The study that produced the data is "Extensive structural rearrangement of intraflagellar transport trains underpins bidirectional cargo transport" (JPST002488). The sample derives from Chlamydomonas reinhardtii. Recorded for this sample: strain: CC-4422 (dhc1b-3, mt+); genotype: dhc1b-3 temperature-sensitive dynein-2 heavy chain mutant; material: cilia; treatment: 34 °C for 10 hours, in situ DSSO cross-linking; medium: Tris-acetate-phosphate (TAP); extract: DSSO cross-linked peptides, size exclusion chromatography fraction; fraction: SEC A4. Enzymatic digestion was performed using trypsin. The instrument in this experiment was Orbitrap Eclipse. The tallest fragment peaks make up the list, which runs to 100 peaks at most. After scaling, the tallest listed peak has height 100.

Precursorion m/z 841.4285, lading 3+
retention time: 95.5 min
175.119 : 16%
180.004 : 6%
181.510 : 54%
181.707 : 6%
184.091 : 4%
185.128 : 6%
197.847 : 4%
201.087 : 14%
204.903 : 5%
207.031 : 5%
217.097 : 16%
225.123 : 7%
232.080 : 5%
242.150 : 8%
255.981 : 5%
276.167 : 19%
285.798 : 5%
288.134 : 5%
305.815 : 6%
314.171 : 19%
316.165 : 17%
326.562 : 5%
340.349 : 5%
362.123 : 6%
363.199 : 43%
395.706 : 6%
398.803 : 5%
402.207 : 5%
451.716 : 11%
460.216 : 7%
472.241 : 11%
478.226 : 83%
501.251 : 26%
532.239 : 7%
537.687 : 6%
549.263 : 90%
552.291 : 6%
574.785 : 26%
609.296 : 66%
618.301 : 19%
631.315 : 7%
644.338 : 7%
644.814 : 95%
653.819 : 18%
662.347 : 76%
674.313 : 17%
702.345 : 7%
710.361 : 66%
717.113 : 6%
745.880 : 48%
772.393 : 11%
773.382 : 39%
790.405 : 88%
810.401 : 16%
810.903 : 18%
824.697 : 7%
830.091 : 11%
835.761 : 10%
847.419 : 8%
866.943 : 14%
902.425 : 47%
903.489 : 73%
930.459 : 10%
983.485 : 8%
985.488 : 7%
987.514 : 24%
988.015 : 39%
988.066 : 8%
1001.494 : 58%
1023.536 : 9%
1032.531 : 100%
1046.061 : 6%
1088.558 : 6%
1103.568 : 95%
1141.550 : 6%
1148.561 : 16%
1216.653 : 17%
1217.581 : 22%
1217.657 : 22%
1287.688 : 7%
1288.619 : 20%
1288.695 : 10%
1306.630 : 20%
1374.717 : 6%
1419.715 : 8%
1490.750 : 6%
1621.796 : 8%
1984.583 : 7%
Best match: APSFEAAVEVFSALAELQLADSTR (0.60); alternatively PASFEAAVEVFSALAELQLADSTR (0.40)
Measured neutral mass: 2521.264 Da
Peaks accounted for (top candidate): 175.119 -> y1 +R, 276.167 -> y2 +T, 363.199 -> y3 +S, 478.226 -> y4 +D, 549.263 -> y5 +A, 662.347 -> y6 +L, 790.405 -> y7 +Q, 395.706 -> y7++, 903.489 -> y8 +L, 1032.531 -> y9 +E, 1103.568 -> y10 +A, 552.291 -> y10++, 1216.653 -> y11 +L, 1287.688 -> y12 +A, 1374.717 -> y13 +S, 532.239 -> b5, 674.313 -> b7 +AA, 773.382 -> b8 +V, 902.425 -> b9 +E, 1001.494 -> b10 +V, 1148.561 -> b11 +F, 1306.630 -> b13 +SA, 1419.715 -> b14 +L, 1490.750 -> b15 +A, 460.216 -> y4-H2O, 772.393 -> y7-H2O, 866.943 -> y16-NH3++, 987.514 -> y19-NH3++, 983.485 -> b10-H2O, 1217.581 -> b12-H2O, 1288.619 -> b13-H2O, 835.761 -> precursor-NH3+++, 185.128 -> internal-AL, 201.087 -> internal-EA, 242.150 -> internal-LQ, 314.171 -> internal-LAE, 988.015 -> y19-NH3++ isotope, 1217.657 -> y11 isotope, 1288.695 -> y12 isotope